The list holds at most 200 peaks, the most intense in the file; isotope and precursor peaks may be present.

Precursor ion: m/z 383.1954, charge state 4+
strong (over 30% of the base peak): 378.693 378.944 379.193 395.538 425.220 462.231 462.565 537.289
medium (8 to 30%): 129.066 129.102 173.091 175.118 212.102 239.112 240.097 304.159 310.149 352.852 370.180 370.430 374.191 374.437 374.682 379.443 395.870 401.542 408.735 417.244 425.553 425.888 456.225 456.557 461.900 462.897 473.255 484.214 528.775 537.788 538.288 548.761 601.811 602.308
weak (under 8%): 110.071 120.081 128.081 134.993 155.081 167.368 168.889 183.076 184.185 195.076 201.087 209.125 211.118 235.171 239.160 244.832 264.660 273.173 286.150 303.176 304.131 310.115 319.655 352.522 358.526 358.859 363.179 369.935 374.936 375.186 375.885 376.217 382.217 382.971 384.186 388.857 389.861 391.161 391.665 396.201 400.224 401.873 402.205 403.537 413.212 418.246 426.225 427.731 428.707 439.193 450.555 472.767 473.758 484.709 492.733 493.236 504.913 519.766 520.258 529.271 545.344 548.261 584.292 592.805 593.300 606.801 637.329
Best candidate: QQAEQERDKLQ[Deamidated]R
Estimated confidence: 0.99
Elemental formula: C61H104N22O24 | Theoretical neutral mass: 1528.7594 Da | Explained intensity: 57% | Backbone bonds with an ion: 9 of 11 | From protein: Outer kinetochore KNL1 complex subunit ZWINT (ZWINT, O95229) | Measured neutral mass: 1528.752 Da | Stretches of unproven order: R7-D8
Peak annotations:
175.118 → y1
304.159 → y2
417.244 → y3
209.125 → y3^2+
545.344 → y4
273.173 → y4^2+
408.735 → y6^2+
473.255 → y7^2+
537.289 → y8^2+
358.526 → y8^3+
601.811 → y9^2+
401.542 → y9^3+
637.329 → y10^2+
425.220 → y10^3+
286.150 → y2-H2O
400.224 → y3-NH3
264.660 → y4-NH3^2+
528.775 → y8-NH3^2+
592.805 → y9-H2O^2+
593.300 → y9-NH3^2+
239.112 → b2-H2O
240.097 → b2-NH3
310.149 → b3-H2O
439.193 → b4-H2O
484.214 → b8-H2O^2+
484.709 → b8-NH3^2+
548.261 → b9-H2O^2+
548.761 → b9-NH3^2+
378.693 → p-H2O^4+
378.944 → p-NH3^4+
173.091 → int(AE-CO)
183.076 → int(AE-H2O)
201.087 → int(AE)
529.271 → int(ERDK)
358.859 → y8^3+ M+1
379.193 → p-NH3^4+ M+1
379.443 → p-NH3^4+ M+2
401.873 → y9^3+ M+1
402.205 → y9^3+ M+2
418.246 → y3 M+1
425.553 → y10^3+ M+1
425.888 → y10^3+ M+2
426.225 → y10^3+ M+3
473.758 → y7^2+ M+1
537.788 → y8^2+ M+1
538.288 → y8^2+ M+2
602.308 → y9^2+ M+1

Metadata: Source organism: Homo sapiens. Protein digestion was performed with trypsin. The experiment used HCD for fragmentation.